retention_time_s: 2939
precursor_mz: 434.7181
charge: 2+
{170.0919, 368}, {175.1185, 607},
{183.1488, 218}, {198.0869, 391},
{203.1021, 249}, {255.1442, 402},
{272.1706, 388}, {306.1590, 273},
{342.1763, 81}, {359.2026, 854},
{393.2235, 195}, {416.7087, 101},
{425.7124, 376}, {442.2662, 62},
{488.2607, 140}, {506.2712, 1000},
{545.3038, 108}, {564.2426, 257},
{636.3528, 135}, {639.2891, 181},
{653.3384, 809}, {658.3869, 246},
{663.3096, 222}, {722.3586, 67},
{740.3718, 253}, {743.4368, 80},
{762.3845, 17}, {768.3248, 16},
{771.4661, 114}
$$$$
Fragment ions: y4+ at 506.2712 | y3+ at 359.2026 | y5+ at 653.3384 | y1+ at 175.1185 | y2-NH3+ at 255.1442 | b2-H2O+ at 198.0869 | y2+ at 272.1706 | precursor-H2O++ at 425.7124 | y6+ at 740.3718 | y4-H2O+ at 488.2607 | y3-NH3+ at 342.1763 | y6-H2O+ at 722.3586
Hits:
1. QSFFSPR	confident, 99%
Formula: C40H57N11O11
Mass error: -2.6 ppm
Share of listed intensity explained: 65%
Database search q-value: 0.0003
Taxon: Salmo salar
Stretches of unproven order: none

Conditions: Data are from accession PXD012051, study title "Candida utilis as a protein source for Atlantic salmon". This one is from Salmo salar. enzyme=trypsin. These spectra were measured on Q Exactive.